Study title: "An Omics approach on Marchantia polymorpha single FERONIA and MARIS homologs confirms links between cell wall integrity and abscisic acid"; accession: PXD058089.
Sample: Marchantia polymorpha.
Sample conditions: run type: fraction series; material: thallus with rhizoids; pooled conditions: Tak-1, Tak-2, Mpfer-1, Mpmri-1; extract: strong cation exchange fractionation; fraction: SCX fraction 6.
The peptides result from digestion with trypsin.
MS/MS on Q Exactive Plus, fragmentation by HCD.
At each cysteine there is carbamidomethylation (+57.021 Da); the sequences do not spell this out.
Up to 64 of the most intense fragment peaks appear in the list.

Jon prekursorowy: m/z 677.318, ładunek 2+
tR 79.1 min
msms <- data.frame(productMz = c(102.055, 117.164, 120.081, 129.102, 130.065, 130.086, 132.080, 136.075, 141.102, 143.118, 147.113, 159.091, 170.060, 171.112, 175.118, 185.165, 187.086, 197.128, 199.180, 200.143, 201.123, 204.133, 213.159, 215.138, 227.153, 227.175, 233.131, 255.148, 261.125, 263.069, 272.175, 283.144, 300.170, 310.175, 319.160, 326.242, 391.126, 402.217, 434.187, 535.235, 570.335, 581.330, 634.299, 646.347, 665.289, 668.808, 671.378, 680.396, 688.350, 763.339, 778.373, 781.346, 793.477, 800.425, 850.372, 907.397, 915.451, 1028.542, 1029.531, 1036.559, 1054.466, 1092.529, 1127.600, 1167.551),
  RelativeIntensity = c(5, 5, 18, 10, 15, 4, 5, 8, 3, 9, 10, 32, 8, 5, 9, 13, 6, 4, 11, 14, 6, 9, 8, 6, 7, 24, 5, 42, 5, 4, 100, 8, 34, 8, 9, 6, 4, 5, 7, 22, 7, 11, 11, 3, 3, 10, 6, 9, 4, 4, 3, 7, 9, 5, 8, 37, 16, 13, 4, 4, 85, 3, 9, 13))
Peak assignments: y1 147.113, y2 204.133, y3 319.160, y4 434.187, y5 535.235, y6 634.299, y7 763.339, y8 850.372, y9 907.397, y10 1054.466, y11 1167.551, b2 300.170, y1-H2O 129.102, y1-NH3 130.086, a2 272.175, parent-NH3^2 668.808, internal VT 201.123, immonium E 102.055, immonium F 120.081, immonium W 159.091
Candidate: WLFGSEVTDDGK 0.99
Formula: C61H88N14O21 | Share of listed intensity explained: 55% | Backbone bonds with an ion: 11 of 11 | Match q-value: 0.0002 | Precursor neutral mass: 1352.621 Da | Residues whose order the peaks leave open: none
Probably co-isolated: ILVLDETPIGQR [z=2] - y1 175.118, b2 227.175, b3 326.242, y5 570.335, y6 671.378, y7 800.425, y8 915.451, y10 1127.600